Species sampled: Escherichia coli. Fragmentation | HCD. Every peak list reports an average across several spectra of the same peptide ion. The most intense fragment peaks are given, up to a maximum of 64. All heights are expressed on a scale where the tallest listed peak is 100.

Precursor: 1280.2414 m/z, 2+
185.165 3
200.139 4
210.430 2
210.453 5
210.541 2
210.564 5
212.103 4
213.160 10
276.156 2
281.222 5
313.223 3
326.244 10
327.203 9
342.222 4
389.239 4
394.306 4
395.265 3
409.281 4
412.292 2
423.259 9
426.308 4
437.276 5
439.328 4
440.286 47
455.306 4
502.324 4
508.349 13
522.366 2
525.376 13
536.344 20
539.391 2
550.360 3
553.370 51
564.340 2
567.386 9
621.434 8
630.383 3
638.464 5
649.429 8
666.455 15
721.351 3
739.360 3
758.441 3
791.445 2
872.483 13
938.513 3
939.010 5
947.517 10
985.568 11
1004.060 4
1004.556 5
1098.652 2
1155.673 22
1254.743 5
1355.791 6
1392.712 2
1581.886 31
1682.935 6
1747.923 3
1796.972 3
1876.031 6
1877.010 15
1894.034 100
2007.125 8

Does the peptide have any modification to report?
No modifications to list.

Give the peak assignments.
y(2) (276.16), y(3) (389.24), y(4) (502.32), y(5) (630.38), y(6) (758.44), y(7) (872.48), y(8) (985.57), y(9) (1098.65), y(10) (1155.67), y(11) (1254.74), y(12) (1355.79), y(14) (1581.89), y(14)^2+ (791.45), y(15) (1682.94), y(16) (1796.97), y(17) (1894.03), y(17)^2+ (947.52), y(18) (2007.13), y(18)^2+ (1004.06), b(2) (213.16), b(3) (326.24), b(4) (440.29), b(5) (553.37), b(6) (666.46), y(17)-H2O (1876.03), y(17)-NH3 (1877.01), y(17)-H2O^2+ (938.51), y(17)-NH3^2+ (939.01), b(4)-NH3 (423.26), b(5)-NH3 (536.34), b(6)-NH3 (649.43), a(2) (185.17), a(4) (412.29), a(5) (525.38), a(6) (638.46), int PN (212.10), y(18)^2+ isotope (1004.56)

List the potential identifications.
1. VLINLLPNTPETVGIINQQLLEK	0.99